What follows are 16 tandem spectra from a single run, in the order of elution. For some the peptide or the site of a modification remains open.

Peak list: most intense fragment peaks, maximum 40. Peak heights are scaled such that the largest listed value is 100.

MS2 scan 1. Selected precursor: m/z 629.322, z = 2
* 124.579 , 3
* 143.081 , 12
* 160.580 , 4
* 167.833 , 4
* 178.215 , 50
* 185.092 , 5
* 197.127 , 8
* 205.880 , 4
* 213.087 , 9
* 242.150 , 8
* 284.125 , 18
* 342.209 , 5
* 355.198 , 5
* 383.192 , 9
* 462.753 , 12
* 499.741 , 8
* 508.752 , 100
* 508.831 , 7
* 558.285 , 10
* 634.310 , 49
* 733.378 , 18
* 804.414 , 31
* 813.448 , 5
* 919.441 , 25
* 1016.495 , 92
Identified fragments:
- y4+, 634.31
- y5+, 733.38
- y6+, 804.41
- y7+, 919.44
- y8+, 1016.50
- y8++, 508.75
- y9++, 558.29
- b2+, 143.08
- b3+, 242.15
- y8-H2O++, 499.74
- PD-CO internal, 185.09
- VP internal, 197.13
- PD internal, 213.09
- PDA internal, 284.13
- AVPD internal, 383.19
Best candidate: AAVPDAVGK(+114.04)C(+57.02)R
Est. probability: 0.99
Competing matches: none

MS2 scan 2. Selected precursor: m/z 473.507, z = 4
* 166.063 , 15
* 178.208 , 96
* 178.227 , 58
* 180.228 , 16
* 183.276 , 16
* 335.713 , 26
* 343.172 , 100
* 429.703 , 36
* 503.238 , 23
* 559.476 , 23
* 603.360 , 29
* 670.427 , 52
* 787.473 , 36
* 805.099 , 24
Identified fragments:
- y4+, 603.36
- y6+, 787.47
- b3+, 343.17
- b8++, 429.70
- b9++, 503.24
Best candidate: ARDPHSGHFVALK(+114.04)SVR
Est. probability: 0.90
Competing matches: none

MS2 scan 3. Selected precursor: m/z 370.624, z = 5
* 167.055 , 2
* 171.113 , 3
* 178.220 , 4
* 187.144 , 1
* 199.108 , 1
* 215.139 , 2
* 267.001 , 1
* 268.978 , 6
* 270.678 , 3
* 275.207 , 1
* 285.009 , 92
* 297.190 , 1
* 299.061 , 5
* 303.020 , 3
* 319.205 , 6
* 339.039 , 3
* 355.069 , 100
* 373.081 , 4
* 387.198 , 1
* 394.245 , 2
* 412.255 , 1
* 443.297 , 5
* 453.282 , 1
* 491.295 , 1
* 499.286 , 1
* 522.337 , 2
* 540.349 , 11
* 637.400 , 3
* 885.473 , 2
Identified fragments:
- y2+, 275.21
- y4+, 443.30
- y5+, 540.35
- y5++, 270.68
- y6+, 637.40
- y6++, 319.21
- b3+, 387.20
- b8+, 885.47
Best candidate: GSK(+114.04)GKLEAIITPPPAKK
Est. probability: 0.80
Competing matches: GSKGK(+114.04)LEAIITPPPAKK (0.10)
Too few site-determining ions to place the modification firmly.

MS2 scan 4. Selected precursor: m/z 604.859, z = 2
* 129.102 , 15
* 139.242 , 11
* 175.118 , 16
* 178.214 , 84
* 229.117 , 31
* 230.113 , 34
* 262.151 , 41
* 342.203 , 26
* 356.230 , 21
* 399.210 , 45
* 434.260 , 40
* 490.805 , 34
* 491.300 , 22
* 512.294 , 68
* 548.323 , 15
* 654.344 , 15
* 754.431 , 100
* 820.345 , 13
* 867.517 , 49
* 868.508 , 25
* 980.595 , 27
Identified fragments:
- y1+, 175.12
- y2+, 262.15
- y3+, 399.21
- y4+, 512.29
- y5+, 754.43
- y6+, 867.52
- y6++, 434.26
- y7+, 980.60
- y7++, 490.81
- y8++, 548.32
- b2+, 229.12
- b3+, 342.20
- LK(+114.04) internal, 356.23
Best candidate: LDILK(+114.04)IHSR
Est. probability: 0.99
Competing matches: none

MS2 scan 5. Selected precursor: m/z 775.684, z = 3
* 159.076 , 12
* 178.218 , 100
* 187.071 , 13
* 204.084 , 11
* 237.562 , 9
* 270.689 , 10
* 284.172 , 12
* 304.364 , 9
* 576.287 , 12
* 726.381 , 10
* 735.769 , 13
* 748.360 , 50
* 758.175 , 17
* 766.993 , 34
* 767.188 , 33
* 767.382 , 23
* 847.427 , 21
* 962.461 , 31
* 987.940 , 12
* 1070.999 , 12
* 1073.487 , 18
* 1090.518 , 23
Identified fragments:
- y2+, 284.17
- y6+, 748.36
- y7+, 847.43
- y8+, 962.46
- y9+, 1090.52
- b2+, 187.07
- b4+, 576.29
- y9-NH3+, 1073.49
- y16-NH3++, 987.94
- a2+, 159.08
Best candidate: DAFK(+114.04)SNDSQQQDVSEFTHK
Est. probability: 0.90
Competing matches: none

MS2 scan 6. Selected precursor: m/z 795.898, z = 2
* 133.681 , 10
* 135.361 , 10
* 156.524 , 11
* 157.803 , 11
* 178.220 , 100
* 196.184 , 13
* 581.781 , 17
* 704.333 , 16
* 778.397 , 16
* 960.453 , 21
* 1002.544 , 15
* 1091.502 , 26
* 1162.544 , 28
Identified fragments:
- y7+, 960.45
- y8+, 1091.50
- y9+, 1162.54
- y9++, 581.78
Best candidate: ALMLAMGYHEK(+114.04)GR
Est. probability: 0.90
Competing matches: none

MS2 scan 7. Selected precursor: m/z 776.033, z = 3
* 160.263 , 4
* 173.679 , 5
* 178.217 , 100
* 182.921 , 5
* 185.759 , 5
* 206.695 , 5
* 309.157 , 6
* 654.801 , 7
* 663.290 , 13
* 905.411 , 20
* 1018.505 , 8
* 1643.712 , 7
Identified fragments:
- y5+, 663.29
- y7+, 905.41
- y8+, 1018.51
- b10++, 654.80
Best candidate: MQKTDK(+114.04)TMTELEIDMNQR
Est. probability: 0.30
Competing matches: MQK(+114.04)TDKTMTELEIDMNQR (0.25)
Too few site-determining ions to place the modification firmly.

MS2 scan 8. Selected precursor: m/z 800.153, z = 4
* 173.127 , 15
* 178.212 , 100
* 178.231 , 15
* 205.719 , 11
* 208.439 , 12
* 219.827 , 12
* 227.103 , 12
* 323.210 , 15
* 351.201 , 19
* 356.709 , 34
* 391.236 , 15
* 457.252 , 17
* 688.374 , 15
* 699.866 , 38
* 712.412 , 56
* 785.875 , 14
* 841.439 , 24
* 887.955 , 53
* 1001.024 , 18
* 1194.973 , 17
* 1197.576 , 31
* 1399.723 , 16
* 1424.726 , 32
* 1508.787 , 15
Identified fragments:
- y5+, 712.41
- y5++, 356.71
- y6+, 841.44
- y12+, 1424.73
- y16++, 887.96
- y18++, 1001.02
- b13+, 1197.58
- y30-H2O++, 1508.79
- PE internal, 227.10
- PGPV internal, 351.20
- PPPV internal, 391.24
Best candidate: YGGSVGSQPPPVAPEPGPVPSSPSQEPPTK(+114.04)R
Est. probability: 0.60
Competing matches: none

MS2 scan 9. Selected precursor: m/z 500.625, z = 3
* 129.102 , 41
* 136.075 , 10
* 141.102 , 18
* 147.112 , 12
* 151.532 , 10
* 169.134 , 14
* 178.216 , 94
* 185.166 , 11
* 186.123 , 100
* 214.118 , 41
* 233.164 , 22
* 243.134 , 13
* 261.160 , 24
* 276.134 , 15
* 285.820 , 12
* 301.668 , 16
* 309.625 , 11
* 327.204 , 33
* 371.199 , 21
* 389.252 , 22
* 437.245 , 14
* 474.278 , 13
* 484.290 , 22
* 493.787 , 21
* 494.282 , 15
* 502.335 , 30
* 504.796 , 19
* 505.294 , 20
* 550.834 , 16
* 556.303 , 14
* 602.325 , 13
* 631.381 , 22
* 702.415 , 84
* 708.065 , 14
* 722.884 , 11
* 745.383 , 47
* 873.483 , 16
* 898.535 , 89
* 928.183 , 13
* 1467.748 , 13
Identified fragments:
- y1+, 147.11
- y2+, 389.25
- y3+, 502.34
- y4+, 631.38
- y5+, 702.42
- y7+, 898.54
- b2+, 214.12
- b3+, 327.20
- b4+, 474.28
- b5+, 602.33
- y1-H2O+, 129.10
- y8-H2O++, 504.80
- y8-NH3++, 505.29
- a2+, 186.12
- IF-CO internal, 233.16
- EL internal, 243.13
- IF internal, 261.16
- FQ internal, 276.13
Best candidate: NVIFQPVAELK(+114.04)K
Est. probability: 0.99
Competing matches: none

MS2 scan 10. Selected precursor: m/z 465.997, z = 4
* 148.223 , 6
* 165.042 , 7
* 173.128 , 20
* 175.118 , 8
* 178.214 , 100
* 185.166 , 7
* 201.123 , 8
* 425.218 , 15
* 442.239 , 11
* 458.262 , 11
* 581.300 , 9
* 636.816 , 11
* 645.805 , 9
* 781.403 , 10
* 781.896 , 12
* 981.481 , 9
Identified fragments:
- y1+, 175.12
- y6++, 442.24
- y8++, 581.30
- y9++, 645.81
- y12++, 781.40
- b2+, 201.12
- b5+, 458.26
- y9-H2O++, 636.82
- a2+, 173.13
Best candidate: TVVTGIEMFHK(+114.04)SLER
Est. probability: 0.99
Competing matches: none

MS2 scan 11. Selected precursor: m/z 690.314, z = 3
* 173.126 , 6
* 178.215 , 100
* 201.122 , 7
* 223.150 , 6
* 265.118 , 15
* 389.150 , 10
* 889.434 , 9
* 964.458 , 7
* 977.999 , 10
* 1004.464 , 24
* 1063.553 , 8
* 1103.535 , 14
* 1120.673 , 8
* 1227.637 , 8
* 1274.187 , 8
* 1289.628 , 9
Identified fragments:
- y7+, 889.43
- y8+, 1004.46
- y9+, 1103.54
- y10+, 1289.63
- a2+, 265.12
- DIC(+57.02) internal, 389.15
Best candidate: EYVDIC(+57.02)WVDAEEK(+114.04)GNK
Est. probability: 0.80
Competing matches: EYVDIC(+57.02)WVDAEEKGNK(+114.04) (0.05)
Too few site-determining ions to place the modification firmly.

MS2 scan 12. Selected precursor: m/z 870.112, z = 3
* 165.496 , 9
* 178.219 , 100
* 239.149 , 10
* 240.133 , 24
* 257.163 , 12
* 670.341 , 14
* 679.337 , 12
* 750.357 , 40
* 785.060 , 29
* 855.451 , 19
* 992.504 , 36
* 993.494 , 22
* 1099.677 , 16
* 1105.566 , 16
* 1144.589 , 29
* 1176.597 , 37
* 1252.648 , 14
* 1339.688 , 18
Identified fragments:
- y6+, 750.36
- y7+, 992.50
- y8+, 1105.57
- y9+, 1252.65
- y10+, 1339.69
- y10++, 670.34
- y20++, 1176.60
- b2+, 257.16
- y20-CH4SO++, 1144.59
- b2-H2O+, 239.15
- b2-NH3+, 240.13
Best candidate: KQPPSDAALTM(+15.99)LSFIK(+114.04)SNC(+57.02)TLR
Est. probability: 0.90
Competing matches: none

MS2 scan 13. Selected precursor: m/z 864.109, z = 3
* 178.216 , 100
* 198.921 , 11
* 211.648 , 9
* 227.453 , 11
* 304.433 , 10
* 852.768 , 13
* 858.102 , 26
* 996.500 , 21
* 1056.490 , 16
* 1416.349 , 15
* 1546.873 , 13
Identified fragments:
- y10+, 1056.49
- y18++, 996.50
- parent-H2O+++, 858.10
Best candidate: QTAAQVTLK(+114.04)AISAHFDDSSASSLK
Est. probability: 0.60
Competing matches: none

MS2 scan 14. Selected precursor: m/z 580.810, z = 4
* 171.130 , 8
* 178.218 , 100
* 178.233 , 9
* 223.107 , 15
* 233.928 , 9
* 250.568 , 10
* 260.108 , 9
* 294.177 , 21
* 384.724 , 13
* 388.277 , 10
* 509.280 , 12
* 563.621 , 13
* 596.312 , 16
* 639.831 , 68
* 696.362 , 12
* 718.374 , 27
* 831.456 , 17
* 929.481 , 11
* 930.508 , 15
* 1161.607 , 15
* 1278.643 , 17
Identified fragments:
- y2+, 294.18
- y6+, 718.37
- y7+, 831.46
- y8+, 930.51
- y9++, 509.28
- y11++, 596.31
- y12+, 1278.64
- y12++, 639.83
- y13++, 696.36
- b2+, 260.11
- b8+, 929.48
Best candidate: VC(+57.02)K(+114.04)ILGSGISSSSVLHGMVFK
Est. probability: 0.90
Competing matches: none

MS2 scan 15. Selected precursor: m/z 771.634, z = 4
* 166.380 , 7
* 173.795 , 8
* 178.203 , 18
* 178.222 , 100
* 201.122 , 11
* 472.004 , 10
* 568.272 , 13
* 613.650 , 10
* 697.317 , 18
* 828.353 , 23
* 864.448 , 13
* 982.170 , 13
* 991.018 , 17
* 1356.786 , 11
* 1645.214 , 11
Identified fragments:
- y5+, 568.27
- y6+, 697.32
- y7+, 828.35
- a2+, 201.12
Best candidate: DIQTNVYIK(+114.04)HPVSLEQYLMEGSYNK
Est. probability: 0.60
Competing matches: none

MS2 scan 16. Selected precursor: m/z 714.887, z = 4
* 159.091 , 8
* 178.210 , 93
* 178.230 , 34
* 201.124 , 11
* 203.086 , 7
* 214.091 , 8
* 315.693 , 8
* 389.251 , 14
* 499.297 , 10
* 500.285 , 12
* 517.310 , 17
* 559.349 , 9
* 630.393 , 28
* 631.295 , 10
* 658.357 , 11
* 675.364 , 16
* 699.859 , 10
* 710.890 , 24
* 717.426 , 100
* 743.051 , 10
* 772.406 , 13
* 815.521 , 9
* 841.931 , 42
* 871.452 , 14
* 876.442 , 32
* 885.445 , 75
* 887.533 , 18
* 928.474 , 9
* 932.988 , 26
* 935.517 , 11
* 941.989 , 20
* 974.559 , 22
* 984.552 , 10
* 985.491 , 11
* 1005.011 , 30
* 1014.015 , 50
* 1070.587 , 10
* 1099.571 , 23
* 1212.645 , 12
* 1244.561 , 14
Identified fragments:
- y2+, 389.25
- y3+, 517.31
- y4+, 630.39
- y5+, 717.43
- y7+, 887.53
- y8+, 974.56
- b6+, 658.36
- b7+, 772.41
- b9+, 984.55
- b10+, 1099.57
- b11+, 1212.65
- b12++, 675.36
- b13++, 710.89
- b15++, 841.93
- b16++, 885.45
- b17++, 941.99
- b18++, 985.49
- b19++, 1014.02
- b21+++, 743.05
- y3-H2O+, 499.30
- y3-NH3+, 500.29
- y16-NH3++, 928.47
- b16-H2O++, 876.44
- b17-H2O++, 932.99
- b19-H2O++, 1005.01
- LS internal, 201.12
Best candidate: SRVDLSNVLDLHAFDSLSGISLQK(+114.04)K
Est. probability: 0.95
Competing matches: none

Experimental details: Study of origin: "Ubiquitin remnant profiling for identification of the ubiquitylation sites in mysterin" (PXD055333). Taxon: Homo sapiens. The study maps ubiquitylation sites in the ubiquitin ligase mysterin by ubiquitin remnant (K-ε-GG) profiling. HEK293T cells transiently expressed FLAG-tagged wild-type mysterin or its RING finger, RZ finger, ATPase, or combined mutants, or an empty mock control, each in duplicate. Sample details: strain: HEK293T; material: cells; genotype: mysterin ATPase mutant (K2426A/K2775A) overexpression; extract: K-ε-GG ubiquitin remnant peptide enrichment. Proteins were proteolysed with trypsin. Precursors were fragmented using HCD; instrument: Orbitrap Fusion Lumos.